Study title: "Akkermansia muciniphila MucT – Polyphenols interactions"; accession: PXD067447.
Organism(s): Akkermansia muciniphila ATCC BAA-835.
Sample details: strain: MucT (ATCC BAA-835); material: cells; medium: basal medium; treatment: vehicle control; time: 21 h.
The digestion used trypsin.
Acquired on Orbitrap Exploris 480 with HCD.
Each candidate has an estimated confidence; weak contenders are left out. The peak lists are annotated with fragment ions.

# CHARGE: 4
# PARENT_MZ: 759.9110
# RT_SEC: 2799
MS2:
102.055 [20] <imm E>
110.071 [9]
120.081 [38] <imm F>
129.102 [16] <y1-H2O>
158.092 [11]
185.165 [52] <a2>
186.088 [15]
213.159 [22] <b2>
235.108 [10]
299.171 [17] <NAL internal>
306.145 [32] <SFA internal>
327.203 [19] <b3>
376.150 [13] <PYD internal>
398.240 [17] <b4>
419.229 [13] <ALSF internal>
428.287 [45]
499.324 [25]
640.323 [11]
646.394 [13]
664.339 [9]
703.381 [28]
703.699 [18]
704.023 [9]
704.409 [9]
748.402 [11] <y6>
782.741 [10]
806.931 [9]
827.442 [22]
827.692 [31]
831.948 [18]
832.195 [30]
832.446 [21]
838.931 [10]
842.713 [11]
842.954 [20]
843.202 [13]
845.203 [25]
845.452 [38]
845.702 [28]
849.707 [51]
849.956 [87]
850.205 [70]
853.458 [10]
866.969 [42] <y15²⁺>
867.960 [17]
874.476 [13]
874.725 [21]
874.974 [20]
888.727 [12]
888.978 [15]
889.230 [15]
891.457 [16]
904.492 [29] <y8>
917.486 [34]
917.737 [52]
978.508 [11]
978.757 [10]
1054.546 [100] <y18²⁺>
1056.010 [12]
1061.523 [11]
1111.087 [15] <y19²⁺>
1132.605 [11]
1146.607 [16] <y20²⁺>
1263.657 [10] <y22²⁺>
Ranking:
#1 LVNALSFALPYDPKDLEFVGVEVKNMK	0.90
Chemical formula: C141H222N32O40S; Theoretical neutral mass: 3035.6042 Da; Precursor error: +3.5 ppm; Intensity explained: 33%; Cleavages seen: 10 of 26; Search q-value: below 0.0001; Species: Akkermansia muciniphila